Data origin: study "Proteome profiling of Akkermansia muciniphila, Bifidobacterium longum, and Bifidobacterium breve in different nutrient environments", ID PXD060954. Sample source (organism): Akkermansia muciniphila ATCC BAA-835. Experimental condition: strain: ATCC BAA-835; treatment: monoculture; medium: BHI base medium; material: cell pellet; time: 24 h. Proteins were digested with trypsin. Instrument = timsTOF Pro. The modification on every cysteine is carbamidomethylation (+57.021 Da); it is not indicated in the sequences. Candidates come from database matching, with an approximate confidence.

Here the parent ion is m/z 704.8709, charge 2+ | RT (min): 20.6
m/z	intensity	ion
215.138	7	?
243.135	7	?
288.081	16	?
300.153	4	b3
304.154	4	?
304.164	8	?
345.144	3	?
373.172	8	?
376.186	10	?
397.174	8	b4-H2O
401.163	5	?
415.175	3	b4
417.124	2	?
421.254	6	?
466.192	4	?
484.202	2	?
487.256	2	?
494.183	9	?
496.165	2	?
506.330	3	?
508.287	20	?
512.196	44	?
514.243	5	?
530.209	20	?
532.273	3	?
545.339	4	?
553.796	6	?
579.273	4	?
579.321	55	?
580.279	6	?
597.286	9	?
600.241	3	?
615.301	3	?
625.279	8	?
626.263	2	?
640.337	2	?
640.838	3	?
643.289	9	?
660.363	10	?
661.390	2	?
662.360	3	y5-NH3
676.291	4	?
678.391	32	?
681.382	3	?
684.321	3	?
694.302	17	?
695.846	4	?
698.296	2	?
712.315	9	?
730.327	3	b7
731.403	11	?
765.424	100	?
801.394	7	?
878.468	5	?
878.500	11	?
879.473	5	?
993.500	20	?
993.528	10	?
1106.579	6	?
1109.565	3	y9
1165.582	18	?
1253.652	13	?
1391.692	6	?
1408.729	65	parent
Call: GELDPAFFPLFR (prob. 0.75) or other (prob. 0.25)
Precursor neutral mass: 1407.727 Da
Probable co-eluting peptide: ELGDDISVASFVR (2+), giving b2 243.135, y3 421.254, y4 508.287, b5 530.209, y5 579.321, b6 643.289, y6 678.391, y7 765.424, y11 1165.582